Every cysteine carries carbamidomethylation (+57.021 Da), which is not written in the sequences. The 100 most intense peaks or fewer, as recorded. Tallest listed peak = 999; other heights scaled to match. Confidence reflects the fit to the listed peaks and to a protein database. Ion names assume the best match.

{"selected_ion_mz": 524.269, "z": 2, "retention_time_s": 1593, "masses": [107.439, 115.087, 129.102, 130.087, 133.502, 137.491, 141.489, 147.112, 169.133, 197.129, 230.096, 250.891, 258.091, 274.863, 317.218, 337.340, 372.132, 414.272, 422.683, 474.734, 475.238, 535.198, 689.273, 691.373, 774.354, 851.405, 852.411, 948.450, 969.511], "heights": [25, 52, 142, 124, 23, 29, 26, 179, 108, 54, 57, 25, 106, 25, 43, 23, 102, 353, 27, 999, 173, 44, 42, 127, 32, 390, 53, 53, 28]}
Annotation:
ion	m/z
y_1+ +K	147.11
y_3+ +GL	317.22
y_4+ +P	414.27
y_6+ +NY	691.37
y_7+ +C	851.41
y_8+ +P	948.45
y_8++	474.73
b_2+ +VP	197.13
y_1-H2O+	129.10
y_1-NH3+	130.09
a_2+	169.13
int(PC-CO)	230.10
int(PC)	258.09
int(PCN)	372.13
int(PCNY)	535.20
int(PCNYPG)	689.27
y_8++ M+1	475.24
y_7+ M+1	852.41
Call: VPCNYPGLK (confidence 99%)
Elemental formula: C47H74N12O13S
Calculated mass: 1046.5219 Da
Bond coverage: 6 of 8
Measured neutral mass: 1046.523 Da
Order taken from the database: N4-Y5, G7-L8

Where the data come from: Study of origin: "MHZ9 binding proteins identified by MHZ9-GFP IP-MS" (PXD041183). Taxon: Oryza sativa. The study identifies proteins that bind the rice protein MHZ9 by immunoprecipitation and mass spectrometry. Ethylene-treated etiolated seedlings expressing GFP-MHZ9 were to be compared with wild-type seedlings as negative control. Enzyme used for proteolysis: trypsin. Instrument = Q Exactive.